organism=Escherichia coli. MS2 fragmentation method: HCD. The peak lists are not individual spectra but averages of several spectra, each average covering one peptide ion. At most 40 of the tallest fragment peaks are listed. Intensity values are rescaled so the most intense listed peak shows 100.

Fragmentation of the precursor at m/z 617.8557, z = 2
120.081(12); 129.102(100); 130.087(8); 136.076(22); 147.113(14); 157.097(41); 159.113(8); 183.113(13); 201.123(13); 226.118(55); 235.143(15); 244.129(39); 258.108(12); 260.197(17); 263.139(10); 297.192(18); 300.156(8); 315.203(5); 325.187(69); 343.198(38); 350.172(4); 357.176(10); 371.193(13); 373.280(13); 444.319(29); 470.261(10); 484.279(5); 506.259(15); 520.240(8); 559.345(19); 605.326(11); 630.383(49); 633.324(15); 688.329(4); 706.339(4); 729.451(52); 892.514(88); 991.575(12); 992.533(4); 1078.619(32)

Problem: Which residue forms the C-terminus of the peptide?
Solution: K = lysine.

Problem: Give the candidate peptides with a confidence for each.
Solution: (carb)-ISVYVADALLK (confident, 99%)

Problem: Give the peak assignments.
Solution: 129.102 is a_1; 892.514 is y_8; 325.187 is b_3-H2O; 226.118 is b_2-H2O; 729.451 is y_7; 630.383 is y_6; 157.097 is b_1; 244.129 is b_2; 343.198 is b_3; 1078.619 is y_10; 444.319 is y_4; 136.076 is immonium Y; 559.345 is y_5; 260.197 is y_2; 235.143 is int. VY-CO; 506.259 is b_4; 147.113 is y_1; 373.280 is y_3; 371.193 is int. ADAL; 991.575 is y_9; 258.108 is int. ADA; 605.326 is b_5; 263.139 is int. VY; 357.176 is int. VADA; 300.156 is int. DAL; 130.087 is y_1-NH3; 315.203 is a_3; 350.172 is int. SVY

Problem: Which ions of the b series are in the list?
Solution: b1, b2, b3, b4 and b5.